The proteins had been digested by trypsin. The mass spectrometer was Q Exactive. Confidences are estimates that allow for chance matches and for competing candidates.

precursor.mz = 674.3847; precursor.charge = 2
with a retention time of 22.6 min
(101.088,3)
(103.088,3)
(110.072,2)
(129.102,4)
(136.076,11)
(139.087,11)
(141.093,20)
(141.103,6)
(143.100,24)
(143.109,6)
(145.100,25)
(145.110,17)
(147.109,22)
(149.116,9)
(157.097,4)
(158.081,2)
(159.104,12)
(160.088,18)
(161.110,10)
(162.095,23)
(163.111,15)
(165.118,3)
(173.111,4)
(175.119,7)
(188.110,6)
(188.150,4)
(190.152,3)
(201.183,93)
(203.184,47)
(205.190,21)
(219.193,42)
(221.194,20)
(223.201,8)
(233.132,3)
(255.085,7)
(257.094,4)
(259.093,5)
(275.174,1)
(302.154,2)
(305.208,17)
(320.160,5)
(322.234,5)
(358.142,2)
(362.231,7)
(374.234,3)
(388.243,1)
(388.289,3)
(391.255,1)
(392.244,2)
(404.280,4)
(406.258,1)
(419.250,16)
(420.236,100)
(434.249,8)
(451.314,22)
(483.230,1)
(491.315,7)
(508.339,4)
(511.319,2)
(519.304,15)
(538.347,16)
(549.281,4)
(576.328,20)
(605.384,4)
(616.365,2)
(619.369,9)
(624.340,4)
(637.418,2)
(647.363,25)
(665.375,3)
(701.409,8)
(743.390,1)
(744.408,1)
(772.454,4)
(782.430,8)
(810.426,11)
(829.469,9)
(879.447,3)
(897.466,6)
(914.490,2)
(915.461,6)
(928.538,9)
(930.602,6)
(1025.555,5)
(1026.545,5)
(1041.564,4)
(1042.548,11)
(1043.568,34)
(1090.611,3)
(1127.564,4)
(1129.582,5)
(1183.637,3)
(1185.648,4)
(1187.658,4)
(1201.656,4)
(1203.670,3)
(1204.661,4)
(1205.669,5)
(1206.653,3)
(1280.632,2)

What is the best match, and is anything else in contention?
[iTRAQ8plex]-DVGAYSK[iTRAQ8plex]
Confidence: confident, 99%

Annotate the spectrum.
136.076 Imm-Y; 305.208 cleaved tag; 392.244 a1; 420.236 b1; 451.314 y1; 491.315 a2; 519.304 b2; 538.347 y2; 576.328 b3; 619.369 a4; 647.363 b4; 665.375 p-H2O 2+; 701.409 y3; 772.454 y4; 782.430 a5; 810.426 b5; 829.469 y5; 879.447 b6-H2O; 897.466 b6; 928.538 y6

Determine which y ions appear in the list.
y1, y2, y3, y4, y5 and y6.

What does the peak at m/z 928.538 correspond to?
mz=928.538; ion=y6; description=the last 6 residues (VGAYSK), charge 1+